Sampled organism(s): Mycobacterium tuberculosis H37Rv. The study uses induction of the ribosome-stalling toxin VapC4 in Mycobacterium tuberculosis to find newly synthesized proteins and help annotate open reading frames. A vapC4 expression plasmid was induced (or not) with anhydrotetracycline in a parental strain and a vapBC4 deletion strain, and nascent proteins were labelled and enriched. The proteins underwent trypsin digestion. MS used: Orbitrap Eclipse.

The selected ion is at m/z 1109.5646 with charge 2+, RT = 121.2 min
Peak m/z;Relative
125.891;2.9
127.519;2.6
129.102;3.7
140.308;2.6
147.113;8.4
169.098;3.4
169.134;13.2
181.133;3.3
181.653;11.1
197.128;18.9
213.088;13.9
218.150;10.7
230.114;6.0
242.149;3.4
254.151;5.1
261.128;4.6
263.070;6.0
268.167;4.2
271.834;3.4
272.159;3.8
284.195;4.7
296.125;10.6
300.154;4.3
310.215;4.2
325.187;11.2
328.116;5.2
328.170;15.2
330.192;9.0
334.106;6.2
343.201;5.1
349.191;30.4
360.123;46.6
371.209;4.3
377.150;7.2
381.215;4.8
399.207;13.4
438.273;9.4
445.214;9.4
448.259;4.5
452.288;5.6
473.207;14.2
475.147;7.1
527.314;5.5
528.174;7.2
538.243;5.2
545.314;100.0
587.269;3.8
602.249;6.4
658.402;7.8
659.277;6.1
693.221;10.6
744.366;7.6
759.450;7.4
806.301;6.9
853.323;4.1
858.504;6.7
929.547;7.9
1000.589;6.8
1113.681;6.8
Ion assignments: 147.113 y1; 218.150 y2; 349.191 y3; 448.259 y4; 545.314 y5; 658.402 y6; 759.450 y7; 858.504 y8; 929.547 y9; 1000.589 y10; 1113.681 y11; 334.106 b3; 693.221 b6; 806.301 b7; 129.102 y1-18; 528.174 b5-18; 169.134 internal PV-28; 197.128 internal PV; 213.088 internal DP; 242.149 internal AAV; 254.151 internal AVT-18; 261.128 internal M[Oxidation]I; 263.070 internal DM[Oxidation]; 272.159 internal AVT; 284.195 internal GII; 300.154 internal IEG; 310.215 internal IPV; 328.116 internal DPD; 328.170 internal PVM; 360.123 internal PDM[Oxidation]; 399.207 internal PVMA; 473.207 internal PDM[Oxidation]I; 475.147 internal DPDM[Oxidation]; 602.249 internal PDM[Oxidation]IE
First choice: MSDPDM[Oxidation]IEGIIAAVTIPVMAK (98%)
PTMs: oxidation on M6; Precursor mass error: +2.3 ppm; Matched intensity: 74%; Bond coverage: 14 of 20; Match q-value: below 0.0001; From protein: Pyridoxal 5'-phosphate synthase subunit PdxS (pdxS, P9WII9); Measured neutral mass: 2217.115 Da